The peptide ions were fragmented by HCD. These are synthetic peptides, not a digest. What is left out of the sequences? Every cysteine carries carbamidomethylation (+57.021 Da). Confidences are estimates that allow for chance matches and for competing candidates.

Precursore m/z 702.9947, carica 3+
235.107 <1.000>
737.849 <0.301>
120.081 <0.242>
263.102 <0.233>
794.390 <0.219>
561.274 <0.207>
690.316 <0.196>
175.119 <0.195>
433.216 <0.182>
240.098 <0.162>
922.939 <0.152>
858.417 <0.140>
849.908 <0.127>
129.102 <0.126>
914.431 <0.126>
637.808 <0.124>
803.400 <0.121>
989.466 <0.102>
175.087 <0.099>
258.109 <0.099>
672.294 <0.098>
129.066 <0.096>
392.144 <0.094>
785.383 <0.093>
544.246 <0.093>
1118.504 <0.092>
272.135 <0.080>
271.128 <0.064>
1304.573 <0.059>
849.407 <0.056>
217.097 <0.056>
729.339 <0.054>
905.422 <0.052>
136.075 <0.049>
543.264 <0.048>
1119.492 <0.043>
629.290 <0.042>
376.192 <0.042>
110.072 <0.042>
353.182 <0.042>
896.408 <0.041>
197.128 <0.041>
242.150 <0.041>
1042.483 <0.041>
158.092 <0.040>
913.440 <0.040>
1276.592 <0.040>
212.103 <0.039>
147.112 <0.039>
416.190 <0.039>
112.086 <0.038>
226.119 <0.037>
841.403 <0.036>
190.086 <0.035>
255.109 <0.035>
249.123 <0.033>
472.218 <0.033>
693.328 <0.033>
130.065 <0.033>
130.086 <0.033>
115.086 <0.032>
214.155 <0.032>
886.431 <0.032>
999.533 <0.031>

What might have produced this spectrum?
DFEQLAEREGEIEQGSNR (secure, 99%)

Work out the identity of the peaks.
112.086 [imm. R-NH3], 120.081 [imm. F], 158.092 [y1-NH3], 175.119 [y1], 214.155 [internal QL-CO], 235.107 [a2], 240.098 [internal EQ-H2O], 242.150 [internal QL], 258.109 [internal EQ], 263.102 [b2], 272.135 [y2-NH3], 376.192 [y3], 392.144 [b3], 416.190 [y4-NH3], 433.216 [y4], 472.218 [internal EREG], 543.264 [y5-H2O], 544.246 [y5-NH3], 561.274 [y5], 629.290 [y11-NH3^2], 637.808 [y11^2], 690.316 [y6], 693.328 [y12-H2O^2], 729.339 [y13-NH3^2], 737.849 [y13^2], 785.383 [y7-H2O], 794.390 [y14^2], 803.400 [y7], 849.407 [y15-H2O^2], 849.908 [y15-NH3^2], 858.417 [y15^2], 914.431 [y8-H2O], 922.939 [y16^2], 989.466 [b8], 1118.504 [b9], 1304.573 [b11]

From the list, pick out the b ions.
b2, b3, b8, b9 and b11.

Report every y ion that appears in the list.
y1, y3, y4, y5, y6, y7, y11, y13, y14, y15 and y16.

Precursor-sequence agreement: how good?
We calculate m/z 702.9944, so the error is +0.4 ppm.